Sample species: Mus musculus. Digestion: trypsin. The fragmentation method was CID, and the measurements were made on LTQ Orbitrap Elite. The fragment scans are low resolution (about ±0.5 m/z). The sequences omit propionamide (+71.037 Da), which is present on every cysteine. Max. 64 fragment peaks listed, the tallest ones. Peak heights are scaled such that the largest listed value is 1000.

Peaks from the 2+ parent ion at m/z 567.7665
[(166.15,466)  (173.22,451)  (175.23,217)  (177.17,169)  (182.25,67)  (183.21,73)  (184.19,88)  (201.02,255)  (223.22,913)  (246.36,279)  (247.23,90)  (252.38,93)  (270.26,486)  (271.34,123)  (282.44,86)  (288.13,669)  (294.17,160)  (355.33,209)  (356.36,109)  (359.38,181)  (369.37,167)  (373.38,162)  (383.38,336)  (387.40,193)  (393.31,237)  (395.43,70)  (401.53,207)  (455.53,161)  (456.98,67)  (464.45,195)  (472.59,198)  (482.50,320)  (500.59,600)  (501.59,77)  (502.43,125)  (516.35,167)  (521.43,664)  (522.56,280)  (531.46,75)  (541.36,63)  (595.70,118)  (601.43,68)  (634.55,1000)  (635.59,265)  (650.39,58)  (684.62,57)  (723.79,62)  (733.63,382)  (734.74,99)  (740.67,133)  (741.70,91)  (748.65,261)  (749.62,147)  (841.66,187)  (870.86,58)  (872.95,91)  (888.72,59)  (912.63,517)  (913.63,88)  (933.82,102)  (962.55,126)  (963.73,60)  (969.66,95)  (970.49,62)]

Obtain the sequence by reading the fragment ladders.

The precursor appears at m/z 567.7665 with charge 2+; its neutral mass is 1133.518 Da.

Take water plus a proton (19.018) as the start and read the y series from the C-terminus:
y1 166.15: +147.13 = F
y2 223.22: +57.07 = G
y3 294.17: +70.95 = A
y4 393.31: +99.14 = V
y6 601.43: +208.12 = a gap that fits A + H (order open)
y7 748.65: +147.22 = a mass that would fit F, or M(+15.99)
y9 962.55: +213.90 = a gap that fits D + V, or L/I + T (order open)
Step from the final y ion to the whole peptide (MH+): 171.98 = a gap that fits A + T, or D + G (order open)

The b series is read from the N-terminus and starts from a proton (1.007):
b2 173.22: +172.21 = a gap that fits A + T, or D + G (order open)
b3 288.13: +114.91 = D
b4 387.40: +99.27 = V
b(n) 841.66: +454.26 = an unread stretch
b(n) 912.63: +70.97 = A
b(n) 969.66: +57.03 = G
From the final b ion to the full peptide (MH+, water subtracted): 146.86 = F

Sequence with mass gaps: [gap 172.21]DV[gap 147.22][gap 208.12]VAGF.

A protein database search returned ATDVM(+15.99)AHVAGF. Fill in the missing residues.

AT accounts for the 172.21 gap (calc. 172.085).
M(+15.99) accounts for the 147.22 gap (calc. 147.035).
AH accounts for the 208.12 gap (calc. 208.096).
Calculated mass 1133.518 Da; observed 1133.518 Da.

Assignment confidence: 0.99
Matched peaks: 166.15 y1, 173.22 b2, 223.22 y2, 270.26 b3-H2O, 288.13 b3, 294.17 y3, 359.38 a4, 369.37 b4-H2O, 387.40 b4, 393.31 y4, 456.98 b9++, 516.35 b5-H2O, 601.43 y6, 748.65 y7, 749.62 y7 iso1, 841.66 b8, 912.63 b9, 913.63 b9 iso1, 962.55 y9, 963.73 y9 iso1, 969.66 b10, 970.49 b10 iso1